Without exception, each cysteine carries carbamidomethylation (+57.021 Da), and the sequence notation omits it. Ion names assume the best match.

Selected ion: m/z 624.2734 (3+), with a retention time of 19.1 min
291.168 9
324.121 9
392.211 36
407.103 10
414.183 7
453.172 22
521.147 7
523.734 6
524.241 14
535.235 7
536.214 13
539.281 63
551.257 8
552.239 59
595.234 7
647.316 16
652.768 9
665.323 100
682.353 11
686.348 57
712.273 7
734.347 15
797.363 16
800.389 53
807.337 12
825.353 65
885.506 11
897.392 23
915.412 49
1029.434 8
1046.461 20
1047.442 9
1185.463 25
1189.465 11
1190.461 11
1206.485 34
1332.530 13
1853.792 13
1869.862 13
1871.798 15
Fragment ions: 291.168 y3+ +GSK, 392.211 y4+ +T, 539.281 y5+ +F, 686.348 y6+ +F, 800.389 y7+ +N, 915.412 y8+ +D, 1046.461 y9+ +M, 523.734 y9++, 1206.485 y10+ +C, 453.172 b4+, 552.239 b5+ +V, 665.323 b6+ +I, 825.353 b7+ +C, 536.214 b9++ +MD, 1185.463 b10+ +N, 1332.530 b11+ +F, 1029.434 y9-NH3+, 1189.465 y10-NH3+, 595.234 y10-NH3++, 647.316 b6-H2O+, 807.337 b7-H2O+, 524.241 a5+, 797.363 a7+, 407.103 int. CMD, 521.147 int. CMDN, 1190.461 y10-NH3+ 13C
Peptide: EGHEVICMDNFFTGSK [0.99]
Modifications: only the fixed ones; Elemental formula: C80H119N21O27S2; Theoretical neutral mass: 1869.8026 Da; Precursor error: -2.2 ppm; Share of listed intensity explained: 82%; Bonds covered: 10 of 15; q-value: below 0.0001; Protein's organism: Akkermansia muciniphila; Precursor neutral mass: 1869.798 Da; Stretches of unproven order: E1-E4, G14-K16

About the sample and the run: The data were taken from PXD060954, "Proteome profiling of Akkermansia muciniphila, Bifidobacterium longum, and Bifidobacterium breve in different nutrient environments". The sample comes from Akkermansia muciniphila ATCC BAA-835. Sample details: strain: ATCC BAA-835; treatment: monoculture; medium: BHI base medium; material: cell pellet; time: 24 h. Digestion protease: trypsin. These spectra were measured on timsTOF Pro.